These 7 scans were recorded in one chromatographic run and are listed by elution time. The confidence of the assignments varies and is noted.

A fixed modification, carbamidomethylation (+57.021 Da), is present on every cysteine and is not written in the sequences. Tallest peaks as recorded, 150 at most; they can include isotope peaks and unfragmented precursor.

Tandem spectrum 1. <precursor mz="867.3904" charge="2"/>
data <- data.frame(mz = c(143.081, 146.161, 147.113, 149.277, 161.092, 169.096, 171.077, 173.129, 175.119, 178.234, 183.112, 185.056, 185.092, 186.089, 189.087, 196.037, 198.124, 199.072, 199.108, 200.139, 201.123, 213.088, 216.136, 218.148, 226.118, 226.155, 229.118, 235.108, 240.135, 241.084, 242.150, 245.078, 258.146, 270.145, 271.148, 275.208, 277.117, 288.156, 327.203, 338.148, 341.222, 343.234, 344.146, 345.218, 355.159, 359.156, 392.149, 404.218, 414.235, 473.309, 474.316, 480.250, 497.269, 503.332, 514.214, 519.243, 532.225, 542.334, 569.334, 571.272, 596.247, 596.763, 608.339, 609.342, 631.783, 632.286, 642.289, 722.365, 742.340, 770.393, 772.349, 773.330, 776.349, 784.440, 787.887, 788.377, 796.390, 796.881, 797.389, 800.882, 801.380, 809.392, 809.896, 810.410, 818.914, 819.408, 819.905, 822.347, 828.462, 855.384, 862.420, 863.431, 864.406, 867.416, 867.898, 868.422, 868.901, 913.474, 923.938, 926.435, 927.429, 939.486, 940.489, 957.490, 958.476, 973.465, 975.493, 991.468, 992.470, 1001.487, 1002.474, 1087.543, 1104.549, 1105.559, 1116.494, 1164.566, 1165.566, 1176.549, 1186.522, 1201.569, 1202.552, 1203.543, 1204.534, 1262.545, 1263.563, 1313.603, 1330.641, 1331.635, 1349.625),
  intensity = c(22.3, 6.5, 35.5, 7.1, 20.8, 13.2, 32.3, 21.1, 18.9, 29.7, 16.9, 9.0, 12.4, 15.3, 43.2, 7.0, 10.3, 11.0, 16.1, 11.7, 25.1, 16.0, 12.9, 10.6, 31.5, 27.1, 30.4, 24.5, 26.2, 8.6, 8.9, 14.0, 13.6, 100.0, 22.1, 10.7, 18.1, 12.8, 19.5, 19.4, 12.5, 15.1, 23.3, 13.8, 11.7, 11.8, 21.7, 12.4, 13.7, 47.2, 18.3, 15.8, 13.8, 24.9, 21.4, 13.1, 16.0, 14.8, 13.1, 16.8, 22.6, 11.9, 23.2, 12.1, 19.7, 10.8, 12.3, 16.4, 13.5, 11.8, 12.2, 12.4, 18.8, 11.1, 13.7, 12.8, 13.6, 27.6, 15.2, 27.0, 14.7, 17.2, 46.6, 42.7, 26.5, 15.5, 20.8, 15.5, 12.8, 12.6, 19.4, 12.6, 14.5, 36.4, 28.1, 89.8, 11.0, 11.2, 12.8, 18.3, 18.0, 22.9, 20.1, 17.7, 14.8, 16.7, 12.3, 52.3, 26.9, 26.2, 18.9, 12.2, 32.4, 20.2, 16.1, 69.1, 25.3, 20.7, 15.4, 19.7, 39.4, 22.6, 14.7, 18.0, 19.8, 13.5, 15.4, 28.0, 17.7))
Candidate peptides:
1) STVEDFEANTS[Phospho]PTKK: secure, 98%
Molecular formula: C70H113N18O31P | Monoisotopic mass: 1732.7557 Da
Peaks accounted for:
147.113 y1
275.208 y2
473.309 y4
926.435 y8
1202.552 y10
189.087 b2
288.156 b3
532.225 b5
542.334 y5-98
828.462 y8-98
957.490 y9-98
519.243 y9-18^2+
171.077 b2-18
270.145 b3-18
514.214 b5-18
161.092 a2
327.203 int(PTK)
344.146 int(VED)
392.149 int(EDF)
271.148 b3-18 isotope
474.316 y4 isotope

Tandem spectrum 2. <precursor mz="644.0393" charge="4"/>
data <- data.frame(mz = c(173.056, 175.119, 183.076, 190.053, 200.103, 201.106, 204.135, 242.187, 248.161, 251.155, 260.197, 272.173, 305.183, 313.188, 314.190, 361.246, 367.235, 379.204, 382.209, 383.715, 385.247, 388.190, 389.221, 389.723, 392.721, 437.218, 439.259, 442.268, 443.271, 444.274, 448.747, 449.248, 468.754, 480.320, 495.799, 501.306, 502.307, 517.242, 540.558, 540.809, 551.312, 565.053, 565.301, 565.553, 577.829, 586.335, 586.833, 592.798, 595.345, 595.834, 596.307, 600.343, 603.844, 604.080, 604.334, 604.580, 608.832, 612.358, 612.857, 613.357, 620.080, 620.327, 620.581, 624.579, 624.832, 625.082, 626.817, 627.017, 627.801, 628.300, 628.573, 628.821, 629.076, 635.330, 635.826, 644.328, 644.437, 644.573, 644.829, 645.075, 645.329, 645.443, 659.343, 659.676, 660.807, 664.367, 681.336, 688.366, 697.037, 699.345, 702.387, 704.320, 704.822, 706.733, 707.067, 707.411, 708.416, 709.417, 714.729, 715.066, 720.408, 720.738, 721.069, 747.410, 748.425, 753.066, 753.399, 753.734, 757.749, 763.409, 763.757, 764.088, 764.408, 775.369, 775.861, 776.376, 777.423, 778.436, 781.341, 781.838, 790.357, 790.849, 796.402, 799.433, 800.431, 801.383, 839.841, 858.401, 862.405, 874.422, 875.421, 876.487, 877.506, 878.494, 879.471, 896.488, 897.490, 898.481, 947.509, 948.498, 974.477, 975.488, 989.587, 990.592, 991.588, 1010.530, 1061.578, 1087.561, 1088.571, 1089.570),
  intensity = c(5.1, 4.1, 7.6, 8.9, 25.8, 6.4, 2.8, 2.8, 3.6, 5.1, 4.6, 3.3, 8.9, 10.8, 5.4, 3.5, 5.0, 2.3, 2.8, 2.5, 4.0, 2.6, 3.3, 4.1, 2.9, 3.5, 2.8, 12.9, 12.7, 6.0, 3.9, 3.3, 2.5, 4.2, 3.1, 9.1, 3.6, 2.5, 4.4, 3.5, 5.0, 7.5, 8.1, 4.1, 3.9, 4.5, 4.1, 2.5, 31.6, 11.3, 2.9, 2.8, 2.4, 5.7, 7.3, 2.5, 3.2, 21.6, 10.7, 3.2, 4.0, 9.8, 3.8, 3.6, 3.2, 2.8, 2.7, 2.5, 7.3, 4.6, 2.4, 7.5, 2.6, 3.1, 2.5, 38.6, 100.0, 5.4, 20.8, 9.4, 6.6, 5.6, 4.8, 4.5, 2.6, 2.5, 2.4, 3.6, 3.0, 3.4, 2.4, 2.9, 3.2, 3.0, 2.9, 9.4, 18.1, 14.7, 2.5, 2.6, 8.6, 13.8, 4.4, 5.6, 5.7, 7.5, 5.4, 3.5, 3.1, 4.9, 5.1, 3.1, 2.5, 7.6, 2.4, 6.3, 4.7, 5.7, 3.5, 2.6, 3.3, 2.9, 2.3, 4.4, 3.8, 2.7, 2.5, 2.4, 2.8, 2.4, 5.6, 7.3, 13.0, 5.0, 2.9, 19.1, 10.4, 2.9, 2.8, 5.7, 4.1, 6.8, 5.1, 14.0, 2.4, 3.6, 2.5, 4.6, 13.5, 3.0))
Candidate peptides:
1) DGSTRLS[Phospho]LDDDGNHNPPSNPVTGK: favoured, 80%
2) DGS[Phospho]TRLSLDDDGNHNPPSNPVTGK: outside chance, 5%
Peaks accounted for, assuming the first:
204.135 y2
305.183 y3
501.306 y5
251.155 y5^2+
702.387 y7
799.433 y8
896.488 y9
448.747 y9^2+
1010.530 y10
173.056 b2
517.242 b5
879.471 y9-17
565.301 y11-18^2+
699.345 b7-98
449.248 y9^2+ isotope
502.307 y5 isotope
800.431 y8 isotope
897.490 y9 isotope

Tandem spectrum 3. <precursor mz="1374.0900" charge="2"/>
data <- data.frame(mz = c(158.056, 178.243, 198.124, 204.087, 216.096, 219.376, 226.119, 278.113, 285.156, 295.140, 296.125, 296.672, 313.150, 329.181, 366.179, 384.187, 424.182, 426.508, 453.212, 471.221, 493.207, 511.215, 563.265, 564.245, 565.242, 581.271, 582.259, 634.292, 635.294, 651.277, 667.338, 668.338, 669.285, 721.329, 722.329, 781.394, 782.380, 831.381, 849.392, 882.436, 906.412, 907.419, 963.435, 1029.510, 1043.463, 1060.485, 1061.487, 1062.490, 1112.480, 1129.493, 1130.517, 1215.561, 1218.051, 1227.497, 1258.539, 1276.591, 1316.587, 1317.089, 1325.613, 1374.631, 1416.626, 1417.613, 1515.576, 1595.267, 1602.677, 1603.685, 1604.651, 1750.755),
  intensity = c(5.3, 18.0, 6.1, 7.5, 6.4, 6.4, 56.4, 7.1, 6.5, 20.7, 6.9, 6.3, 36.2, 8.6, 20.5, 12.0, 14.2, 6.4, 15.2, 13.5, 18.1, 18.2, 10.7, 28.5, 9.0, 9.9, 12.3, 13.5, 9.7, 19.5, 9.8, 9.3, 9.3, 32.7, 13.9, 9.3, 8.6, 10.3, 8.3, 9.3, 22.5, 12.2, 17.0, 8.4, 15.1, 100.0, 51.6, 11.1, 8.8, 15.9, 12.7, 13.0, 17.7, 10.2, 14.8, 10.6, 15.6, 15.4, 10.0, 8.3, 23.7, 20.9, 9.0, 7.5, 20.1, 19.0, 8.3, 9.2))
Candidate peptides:
1) QSPQSASLTFGEGTES[Phospho]PGGQSCQQAK: probable, 90%
Molecular formula: C108H172N33O47PS | Monoisotopic mass: 2746.1542 Da | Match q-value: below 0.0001
Peaks accounted for:
634.292 y5
721.329 y6
849.392 y7
906.412 y8
963.435 y9
1060.485 y10
1227.497 y11
216.096 b2
313.150 b3
329.181 y3-17
831.381 y7-18
1043.463 y10-17
1129.493 y11-98
1258.539 y12-98
1416.626 y14-98
1602.677 y16-98
295.140 b3-18
296.125 b3-17
424.182 b4-17
511.215 b5-17
581.271 b6-18
582.259 b6-17
669.285 b7-17
781.394 b8-18
782.380 b8-17
882.436 b9-18
1029.510 b10-18
1215.561 b12-18
285.156 a3
198.124 int(PQ-28)
226.119 int(PQ)
384.187 int(PQSA)
471.221 int(PQSAS)
635.294 y5 isotope
722.329 y6 isotope
907.419 y8 isotope
1061.487 y10 isotope
1062.490 y10 2nd isotope
1603.685 y16-98 isotope

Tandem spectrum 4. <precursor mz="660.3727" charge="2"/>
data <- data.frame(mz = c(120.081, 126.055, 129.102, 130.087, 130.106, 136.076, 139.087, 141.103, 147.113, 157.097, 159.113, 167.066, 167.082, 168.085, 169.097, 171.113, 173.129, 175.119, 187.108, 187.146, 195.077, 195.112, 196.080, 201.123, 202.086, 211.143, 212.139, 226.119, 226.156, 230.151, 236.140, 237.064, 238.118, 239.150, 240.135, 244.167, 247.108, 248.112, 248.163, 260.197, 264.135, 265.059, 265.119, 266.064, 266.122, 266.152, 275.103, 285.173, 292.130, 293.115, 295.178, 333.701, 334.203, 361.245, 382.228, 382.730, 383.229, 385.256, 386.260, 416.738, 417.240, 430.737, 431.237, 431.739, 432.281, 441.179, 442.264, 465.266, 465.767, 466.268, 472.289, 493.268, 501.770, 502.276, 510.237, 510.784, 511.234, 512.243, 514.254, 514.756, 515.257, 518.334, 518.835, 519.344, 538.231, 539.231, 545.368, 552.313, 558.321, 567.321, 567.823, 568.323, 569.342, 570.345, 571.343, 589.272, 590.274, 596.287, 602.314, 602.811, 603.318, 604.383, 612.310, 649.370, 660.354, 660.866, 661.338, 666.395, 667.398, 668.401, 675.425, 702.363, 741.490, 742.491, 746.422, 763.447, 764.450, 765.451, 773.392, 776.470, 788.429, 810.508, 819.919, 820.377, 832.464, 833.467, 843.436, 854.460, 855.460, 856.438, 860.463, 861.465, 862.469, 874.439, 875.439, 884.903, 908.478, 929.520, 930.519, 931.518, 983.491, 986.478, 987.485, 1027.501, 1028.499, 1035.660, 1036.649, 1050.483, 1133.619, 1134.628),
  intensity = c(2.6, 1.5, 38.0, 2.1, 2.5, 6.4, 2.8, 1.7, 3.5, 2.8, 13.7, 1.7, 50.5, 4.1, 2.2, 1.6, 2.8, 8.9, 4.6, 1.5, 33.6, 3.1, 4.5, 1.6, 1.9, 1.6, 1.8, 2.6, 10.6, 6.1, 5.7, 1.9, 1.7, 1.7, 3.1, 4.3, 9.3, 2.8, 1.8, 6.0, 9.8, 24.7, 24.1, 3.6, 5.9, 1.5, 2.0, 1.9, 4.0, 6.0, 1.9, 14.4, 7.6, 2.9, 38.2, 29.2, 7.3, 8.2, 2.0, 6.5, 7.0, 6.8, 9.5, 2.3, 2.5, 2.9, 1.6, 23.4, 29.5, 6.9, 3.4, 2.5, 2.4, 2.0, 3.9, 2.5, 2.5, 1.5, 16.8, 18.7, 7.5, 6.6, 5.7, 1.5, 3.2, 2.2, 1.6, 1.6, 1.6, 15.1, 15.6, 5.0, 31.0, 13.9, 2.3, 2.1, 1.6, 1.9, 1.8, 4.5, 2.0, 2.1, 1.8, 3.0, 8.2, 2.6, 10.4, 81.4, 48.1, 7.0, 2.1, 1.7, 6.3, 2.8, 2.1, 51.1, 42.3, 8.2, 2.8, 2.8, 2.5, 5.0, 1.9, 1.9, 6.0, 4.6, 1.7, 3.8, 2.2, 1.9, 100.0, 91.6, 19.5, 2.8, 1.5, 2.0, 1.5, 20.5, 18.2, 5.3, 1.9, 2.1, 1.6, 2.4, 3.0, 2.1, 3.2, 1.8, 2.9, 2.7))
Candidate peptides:
1) SVPKS[Phospho]PVLATKL: probable, 90%
Molecular formula: C57H103N14O19P | Monoisotopic mass: 1318.7262 Da | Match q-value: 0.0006
Peaks accounted for:
260.197 y2
361.245 y3
432.281 y4
545.368 y5
741.490 y7
567.321 y10^2+
187.108 b2
810.508 y8-98
1035.660 y10-98
518.334 y10-98^2+
558.321 y10-18^2+
169.097 b2-18
266.152 b3-18
159.113 a2
518.835 y10-98^2+ isotope
567.823 y10^2+ isotope
568.323 y10^2+ 2nd isotope
742.491 y7 isotope

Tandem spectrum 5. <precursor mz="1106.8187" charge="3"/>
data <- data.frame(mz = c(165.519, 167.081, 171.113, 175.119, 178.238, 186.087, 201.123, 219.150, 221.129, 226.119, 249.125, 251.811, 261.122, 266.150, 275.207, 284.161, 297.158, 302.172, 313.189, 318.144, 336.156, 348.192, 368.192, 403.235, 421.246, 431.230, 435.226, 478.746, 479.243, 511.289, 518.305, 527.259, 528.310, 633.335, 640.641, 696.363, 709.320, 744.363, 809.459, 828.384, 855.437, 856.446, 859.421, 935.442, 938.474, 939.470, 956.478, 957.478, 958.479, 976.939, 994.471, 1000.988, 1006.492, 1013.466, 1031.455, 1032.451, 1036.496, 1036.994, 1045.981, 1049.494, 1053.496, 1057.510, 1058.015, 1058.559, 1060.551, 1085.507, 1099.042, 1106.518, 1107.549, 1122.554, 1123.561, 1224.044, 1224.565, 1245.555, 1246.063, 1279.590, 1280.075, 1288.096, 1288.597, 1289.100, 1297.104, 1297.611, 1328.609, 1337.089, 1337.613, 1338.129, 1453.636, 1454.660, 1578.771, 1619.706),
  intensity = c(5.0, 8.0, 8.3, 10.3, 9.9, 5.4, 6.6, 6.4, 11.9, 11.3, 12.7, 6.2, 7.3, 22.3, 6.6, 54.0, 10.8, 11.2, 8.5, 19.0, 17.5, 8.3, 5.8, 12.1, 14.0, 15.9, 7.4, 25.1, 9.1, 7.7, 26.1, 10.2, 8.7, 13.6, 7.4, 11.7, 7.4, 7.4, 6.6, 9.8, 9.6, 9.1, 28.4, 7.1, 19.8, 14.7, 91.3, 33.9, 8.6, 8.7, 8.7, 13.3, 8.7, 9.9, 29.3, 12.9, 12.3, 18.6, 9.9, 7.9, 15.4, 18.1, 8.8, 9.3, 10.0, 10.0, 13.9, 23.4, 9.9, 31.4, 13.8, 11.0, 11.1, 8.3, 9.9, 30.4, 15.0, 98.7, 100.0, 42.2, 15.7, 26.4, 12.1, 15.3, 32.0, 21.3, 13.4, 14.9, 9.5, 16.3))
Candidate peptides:
1) LSTFVPYQDRGGQEPAGAGS[Phospho]PS[Phospho]PPEDRNTK: probable, 90%
Molecular formula: C135H210N40O54P2 | Monoisotopic mass: 3317.4391 Da | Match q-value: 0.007
Peaks accounted for:
518.305 y4
633.335 y5
859.421 y7
956.478 y8
478.746 y8^2+
201.123 b2
302.172 b3
1578.771 b14
744.363 y6-18
938.474 y8-18
1122.554 y10-98
709.320 y13-98^2+
1085.507 y21-98^2+
1337.089 y25-98^2+
284.161 b3-18
431.230 b4-18
1000.988 b20-98^2+
1049.494 b21-98^2+
186.087 int(GAG)
226.119 int(PAG)
297.158 int(PAGA)
318.144 int(STF-18)
336.156 int(STF)
348.192 int(TFV)
435.226 int(STFV)
479.243 y8^2+ isotope
939.470 y8-18 isotope
957.478 y8 isotope
958.479 y8 2nd isotope
1123.561 y10-98 isotope

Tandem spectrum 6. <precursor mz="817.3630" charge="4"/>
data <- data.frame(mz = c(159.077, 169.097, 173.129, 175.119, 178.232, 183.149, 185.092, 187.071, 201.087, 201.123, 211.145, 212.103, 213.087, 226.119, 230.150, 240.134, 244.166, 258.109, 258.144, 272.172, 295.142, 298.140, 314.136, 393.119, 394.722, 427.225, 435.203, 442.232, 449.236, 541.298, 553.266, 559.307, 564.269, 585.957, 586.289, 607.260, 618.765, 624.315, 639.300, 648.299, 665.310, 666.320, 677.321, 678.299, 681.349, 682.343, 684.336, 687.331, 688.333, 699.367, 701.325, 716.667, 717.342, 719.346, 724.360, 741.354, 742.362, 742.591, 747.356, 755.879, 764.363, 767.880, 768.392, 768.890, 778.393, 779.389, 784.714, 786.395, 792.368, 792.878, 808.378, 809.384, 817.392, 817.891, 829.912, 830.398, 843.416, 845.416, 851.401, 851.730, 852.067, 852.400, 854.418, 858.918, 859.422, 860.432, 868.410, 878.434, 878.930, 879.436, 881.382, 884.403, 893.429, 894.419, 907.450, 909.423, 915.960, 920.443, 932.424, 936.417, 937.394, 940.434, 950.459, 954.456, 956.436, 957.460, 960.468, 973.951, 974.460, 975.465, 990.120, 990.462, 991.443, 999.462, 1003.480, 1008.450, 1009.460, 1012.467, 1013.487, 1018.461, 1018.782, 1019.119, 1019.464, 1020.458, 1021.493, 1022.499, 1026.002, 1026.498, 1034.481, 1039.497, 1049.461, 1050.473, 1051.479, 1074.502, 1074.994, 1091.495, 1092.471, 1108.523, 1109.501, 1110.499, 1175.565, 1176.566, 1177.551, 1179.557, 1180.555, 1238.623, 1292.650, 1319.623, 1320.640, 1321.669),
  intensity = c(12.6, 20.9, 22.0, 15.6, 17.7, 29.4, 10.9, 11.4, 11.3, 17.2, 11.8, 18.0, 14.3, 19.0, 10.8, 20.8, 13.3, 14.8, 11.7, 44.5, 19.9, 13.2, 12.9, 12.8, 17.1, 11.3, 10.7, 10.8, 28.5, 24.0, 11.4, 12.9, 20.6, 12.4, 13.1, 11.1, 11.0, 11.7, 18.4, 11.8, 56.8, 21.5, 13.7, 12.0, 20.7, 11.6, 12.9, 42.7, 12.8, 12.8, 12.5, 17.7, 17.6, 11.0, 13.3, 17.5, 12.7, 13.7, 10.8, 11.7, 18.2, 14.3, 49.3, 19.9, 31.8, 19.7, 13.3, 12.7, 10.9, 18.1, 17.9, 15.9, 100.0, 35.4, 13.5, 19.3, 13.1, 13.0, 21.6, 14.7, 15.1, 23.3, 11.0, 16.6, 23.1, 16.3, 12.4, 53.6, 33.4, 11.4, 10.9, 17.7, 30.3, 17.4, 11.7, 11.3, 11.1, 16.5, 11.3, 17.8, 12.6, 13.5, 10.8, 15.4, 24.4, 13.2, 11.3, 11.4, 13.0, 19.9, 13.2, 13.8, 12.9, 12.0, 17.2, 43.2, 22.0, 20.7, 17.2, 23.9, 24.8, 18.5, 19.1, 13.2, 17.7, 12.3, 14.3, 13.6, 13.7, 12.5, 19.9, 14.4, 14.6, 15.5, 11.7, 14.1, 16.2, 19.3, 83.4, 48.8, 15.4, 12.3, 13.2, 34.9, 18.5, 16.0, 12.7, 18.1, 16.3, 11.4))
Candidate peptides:
1) EKS[Phospho]PPDQSAVPNT[Phospho]PPSTPVKLEEAGDGCAK: uncertain, 60%
2) EKSPPDQS[Phospho]AVPNT[Phospho]PPSTPVKLEEAGDGCAK: outside chance, 25%
3) EKS[Phospho]PPDQS[Phospho]AVPNTPPSTPVKLEEAGDGCAK: outside chance, 5%
Peaks accounted for, assuming the first:
435.203 y4
607.260 y6
678.299 y7
1049.461 y10
1177.551 y11
687.331 y13^2+
829.912 y16^2+
878.434 y17^2+
585.957 y17^3+
1074.502 y20^2+
716.667 y20^3+
258.144 b2
1109.501 b20^2+
201.123 y2-17
240.134 b2-18
764.363 b7-98
851.401 b8-98
1021.493 b10-98
230.150 a2
792.878 parent-98^4+
258.109 int(EAG)
393.119 int(PNT[Phospho])
586.289 y17^3+ isotope
852.400 b8-98 isotope
878.930 y17^2+ isotope
879.436 y17^2+ 2nd isotope
1022.499 b10-98 isotope
1050.473 y10 isotope
1051.479 y10 2nd isotope
1074.994 y20^2+ isotope

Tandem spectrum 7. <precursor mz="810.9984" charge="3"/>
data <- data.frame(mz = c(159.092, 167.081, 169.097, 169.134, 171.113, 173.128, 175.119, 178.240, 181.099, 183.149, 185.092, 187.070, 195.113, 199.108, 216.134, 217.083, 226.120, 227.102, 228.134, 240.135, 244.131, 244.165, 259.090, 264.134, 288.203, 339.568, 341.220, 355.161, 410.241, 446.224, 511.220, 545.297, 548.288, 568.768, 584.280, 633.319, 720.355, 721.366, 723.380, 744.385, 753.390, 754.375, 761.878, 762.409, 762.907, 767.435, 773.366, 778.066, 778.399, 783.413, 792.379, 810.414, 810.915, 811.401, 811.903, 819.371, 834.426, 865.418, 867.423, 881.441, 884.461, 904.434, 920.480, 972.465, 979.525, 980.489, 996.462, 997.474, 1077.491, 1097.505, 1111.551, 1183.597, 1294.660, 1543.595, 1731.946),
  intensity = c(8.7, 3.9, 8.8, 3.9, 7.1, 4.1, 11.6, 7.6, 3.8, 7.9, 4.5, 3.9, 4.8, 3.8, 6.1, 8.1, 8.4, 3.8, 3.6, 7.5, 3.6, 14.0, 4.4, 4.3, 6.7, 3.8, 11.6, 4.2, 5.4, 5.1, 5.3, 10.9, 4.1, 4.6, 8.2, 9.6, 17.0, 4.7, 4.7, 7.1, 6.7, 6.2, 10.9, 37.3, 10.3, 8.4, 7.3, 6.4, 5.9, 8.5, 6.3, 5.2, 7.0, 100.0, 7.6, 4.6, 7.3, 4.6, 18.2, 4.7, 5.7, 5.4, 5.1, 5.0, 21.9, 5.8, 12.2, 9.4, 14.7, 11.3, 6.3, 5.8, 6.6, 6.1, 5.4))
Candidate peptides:
1) SDKGHS[Phospho]PEDDWTEFSSEEIR: uncertain, 50%
2) S[Phospho]DKGHSPEDDWTEFSSEEIR: outside chance, 35%
Peaks accounted for, assuming the first:
175.119 y1
288.203 y2
633.319 y5
720.355 y6
867.423 y7
996.462 y8
1097.505 y9
159.092 imm W
997.474 y8 isotope

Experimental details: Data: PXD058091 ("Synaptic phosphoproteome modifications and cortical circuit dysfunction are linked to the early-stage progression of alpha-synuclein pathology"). The sample was sourced from Mus musculus. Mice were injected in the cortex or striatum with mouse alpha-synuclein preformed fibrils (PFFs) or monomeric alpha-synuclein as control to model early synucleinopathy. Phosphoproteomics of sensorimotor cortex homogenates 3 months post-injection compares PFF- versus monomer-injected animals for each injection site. The sample: strain: C57; material: sensorimotor cortex homogenate; treatment: monomeric alpha-synuclein (control); time: 3 months post-injection; extract: phosphopeptide enrichment (PolyMAC). enzyme=trypsin. Setup: Orbitrap Fusion Lumos, HCD.